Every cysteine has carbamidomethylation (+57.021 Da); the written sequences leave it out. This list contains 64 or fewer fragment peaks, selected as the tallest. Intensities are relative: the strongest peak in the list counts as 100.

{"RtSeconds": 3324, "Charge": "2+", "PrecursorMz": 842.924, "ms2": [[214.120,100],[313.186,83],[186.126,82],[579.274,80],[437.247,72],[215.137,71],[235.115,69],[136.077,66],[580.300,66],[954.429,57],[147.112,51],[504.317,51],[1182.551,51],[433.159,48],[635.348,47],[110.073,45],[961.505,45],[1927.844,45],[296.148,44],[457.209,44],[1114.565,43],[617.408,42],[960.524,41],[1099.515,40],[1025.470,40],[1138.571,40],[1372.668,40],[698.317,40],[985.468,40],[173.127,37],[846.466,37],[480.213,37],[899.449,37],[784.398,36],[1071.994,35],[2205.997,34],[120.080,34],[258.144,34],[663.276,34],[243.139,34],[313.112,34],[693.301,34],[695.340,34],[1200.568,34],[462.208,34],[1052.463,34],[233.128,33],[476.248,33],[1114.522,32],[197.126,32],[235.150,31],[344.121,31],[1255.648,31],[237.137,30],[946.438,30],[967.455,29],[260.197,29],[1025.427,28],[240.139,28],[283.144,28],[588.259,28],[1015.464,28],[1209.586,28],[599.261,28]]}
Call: NVVYAIAFNNPYGDK (very strong, 99%)
Bond coverage: 8 of 14 | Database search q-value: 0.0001 | Protein match: Dynein assembly factor with WD repeat domains 1 (Daw1, D3Z7A5) | Location: 135-149 | Measured neutral mass: 1683.833 Da
Explained peaks:
| m/z | ion |
|---|---|
| 214.120 | b2 |
| 313.186 | b3 |
| 186.126 | a2 |
| 579.274 | y5 |
| 136.077 | imm Y |
| 954.429 | y8 |
| 147.112 | y1 |
| 1025.470 | y9 |
| 1138.571 | y10 |
| 1372.668 | y12 |
| 120.080 | imm F |
| 476.248 | b4 |
| 1209.586 | y11 |

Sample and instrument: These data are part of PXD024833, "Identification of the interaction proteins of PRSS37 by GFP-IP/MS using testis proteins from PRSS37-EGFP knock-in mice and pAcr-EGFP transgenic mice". The sample was prepared from Mus musculus. Conditions of this sample: material: testis; genotype: PRSS37-EGFP knock-in heterozygous; extract: anti-GFP immunoprecipitation. enzyme=trypsin. Which instrument? TripleTOF 5600.